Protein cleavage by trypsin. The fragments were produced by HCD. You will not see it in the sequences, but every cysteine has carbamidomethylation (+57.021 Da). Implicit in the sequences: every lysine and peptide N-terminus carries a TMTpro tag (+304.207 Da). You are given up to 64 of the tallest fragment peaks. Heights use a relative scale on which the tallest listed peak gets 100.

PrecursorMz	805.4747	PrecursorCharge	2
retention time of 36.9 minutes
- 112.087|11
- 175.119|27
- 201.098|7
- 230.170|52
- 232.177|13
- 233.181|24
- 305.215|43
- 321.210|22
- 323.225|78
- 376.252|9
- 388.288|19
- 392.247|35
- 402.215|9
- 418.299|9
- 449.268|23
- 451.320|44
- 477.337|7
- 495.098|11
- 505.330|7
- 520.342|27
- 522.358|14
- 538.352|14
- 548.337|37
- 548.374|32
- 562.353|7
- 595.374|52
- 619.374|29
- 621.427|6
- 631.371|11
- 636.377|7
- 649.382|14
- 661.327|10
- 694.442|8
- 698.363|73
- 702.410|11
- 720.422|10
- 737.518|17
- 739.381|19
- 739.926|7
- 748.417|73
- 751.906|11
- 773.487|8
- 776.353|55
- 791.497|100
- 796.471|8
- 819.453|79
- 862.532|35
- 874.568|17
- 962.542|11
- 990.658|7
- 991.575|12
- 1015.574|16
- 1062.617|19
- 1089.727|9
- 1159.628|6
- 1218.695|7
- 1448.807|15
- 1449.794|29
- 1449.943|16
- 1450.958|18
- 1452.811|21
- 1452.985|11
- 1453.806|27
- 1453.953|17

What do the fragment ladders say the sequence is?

The 2+ precursor ion, m/z 805.4747, has neutral mass 1608.935 Da.

y series from the C-terminal end, starting value H2O + H+ (19.018):
y1 451.320: +432.302 = K(+304.21)
y2 538.352: +87.032 = S
y3 595.374: +57.022 = G
y4 694.442: +99.068 = V
y5 791.497: +97.055 = P
y6 862.532: +71.035 = A
y7 991.575: +129.043 = E
y8 1062.617: +71.042 = A
y10 1218.695: +156.078 = a mass that would fit G + V
Going from the last y ion to the whole peptide (MH+): 391.25 = S with the terminal +304.21

For the b series, read from the N-terminus and start from a proton (1.007):
b1 392.247: +391.240 = S with the terminal +304.21
b2 449.268: +57.021 = G
b3 548.337: +99.069 = V
b4 619.374: +71.037 = A
b5 748.417: +129.043 = E
b6 819.453: +71.036 = A
b8 1015.574: +196.121 = a mass that would fit P + V
b10 1159.628: +144.054 = a mass that would fit G + S
From: last b ion; to: whole peptide (MH+ - H2O); difference: 432.30 = K(+304.21)

Assigned peptide SGVAEAPVGSK, theoretical mass 1608.933 Da.

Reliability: 0.99
Interpreted peaks: tag ion 305.215; b(1) 392.247; b(2) 449.268; y(1) 451.320; a(3) 520.342; y(2) 538.352; b(3) 548.337; y(3) 595.374; b(4) 619.374; y(4) 694.442; a(5) 720.422; b(5) 748.417; y(5)-H2O 773.487; y(5) 791.497; parent-H2O++ 796.471; b(6) 819.453; y(6) 862.532; y(7) 991.575; b(8) 1015.574; y(8) 1062.617; b(10) 1159.628; y(10) 1218.695
Probable co-eluting peptide: KGPVVAK/2 at m/z 806.04, with y(2) 522.358; y(3) 621.427; y(6) 874.568; b(4) 990.658; b(5) 1089.727